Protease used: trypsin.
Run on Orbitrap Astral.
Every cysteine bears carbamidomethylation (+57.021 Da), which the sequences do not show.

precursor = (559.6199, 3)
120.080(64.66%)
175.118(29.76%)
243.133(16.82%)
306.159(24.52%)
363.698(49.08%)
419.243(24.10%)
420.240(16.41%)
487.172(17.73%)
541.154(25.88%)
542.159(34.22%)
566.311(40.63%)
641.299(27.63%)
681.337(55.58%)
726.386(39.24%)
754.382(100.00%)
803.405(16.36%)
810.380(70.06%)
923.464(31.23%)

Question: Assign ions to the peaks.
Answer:
| m/z | ion |
|---|---|
| 175.118 | y1 +R |
| 306.159 | y2 +M |
| 419.243 | y3 +I |
| 566.311 | y4 +F |
| 681.337 | y5 +D |
| 810.380 | y6 +E |
| 923.464 | y7 +L |
| 803.405 | y14^2+ |
| 641.299 | b7 |
| 754.382 | b8 +L |
| 726.386 | a8 |
| 243.133 | internal-LE |
| 120.080 | imm. F |

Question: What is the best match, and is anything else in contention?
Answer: AGDRGPSLLEDFIMR
Probability correct: 99%
Other possibilities: none found